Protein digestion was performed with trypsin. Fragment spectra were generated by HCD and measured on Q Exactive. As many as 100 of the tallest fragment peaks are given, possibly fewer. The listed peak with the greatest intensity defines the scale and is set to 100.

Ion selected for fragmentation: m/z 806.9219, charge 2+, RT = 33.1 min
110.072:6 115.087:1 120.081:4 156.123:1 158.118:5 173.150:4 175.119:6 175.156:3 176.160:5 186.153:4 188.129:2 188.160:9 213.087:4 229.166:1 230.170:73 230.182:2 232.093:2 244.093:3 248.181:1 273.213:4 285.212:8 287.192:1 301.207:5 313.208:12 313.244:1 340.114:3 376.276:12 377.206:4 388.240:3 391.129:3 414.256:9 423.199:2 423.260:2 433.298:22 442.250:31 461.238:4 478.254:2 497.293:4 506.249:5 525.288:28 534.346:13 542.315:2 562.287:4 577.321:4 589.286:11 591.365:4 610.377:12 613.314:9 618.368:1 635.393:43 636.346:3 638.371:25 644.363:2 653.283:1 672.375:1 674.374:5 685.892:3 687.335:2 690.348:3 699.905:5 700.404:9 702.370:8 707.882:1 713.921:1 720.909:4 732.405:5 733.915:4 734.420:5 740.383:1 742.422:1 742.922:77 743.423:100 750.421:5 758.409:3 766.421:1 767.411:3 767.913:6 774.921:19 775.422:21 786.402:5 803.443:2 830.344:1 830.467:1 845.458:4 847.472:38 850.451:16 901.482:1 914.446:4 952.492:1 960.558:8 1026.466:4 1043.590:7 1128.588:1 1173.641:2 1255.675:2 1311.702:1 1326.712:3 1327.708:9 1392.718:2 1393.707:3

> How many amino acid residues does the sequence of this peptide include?
10 residues.

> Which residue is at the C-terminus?
That is lysine (K).

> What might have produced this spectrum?
[+229.1629]-M[+15.9949]EM[+15.9949]LPDTTGK[+229.1629] (confidence 0.99)

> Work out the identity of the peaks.
whole tag	230.170
y4	635.393
y6	847.472
b2-CH4SO	442.250
y2	433.298
parent-CH4SO²⁺ isotope	775.422
parent-CH4SO²⁺	774.921
y3	534.346
y1	376.276
b3-CH4SO	589.286
b4-CH4SO	702.370
y7	960.558
y8-CH4SO	1043.590
b2	506.249
y5	750.421
y5-H2O	732.405
b6-CH4SO	914.446
b1	377.206
a2	478.254
y4-NH3	618.368
b3	653.283

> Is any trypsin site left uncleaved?
No missed cleavages.

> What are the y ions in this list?
y1, y2, y3, y4, y5, y6 and y7.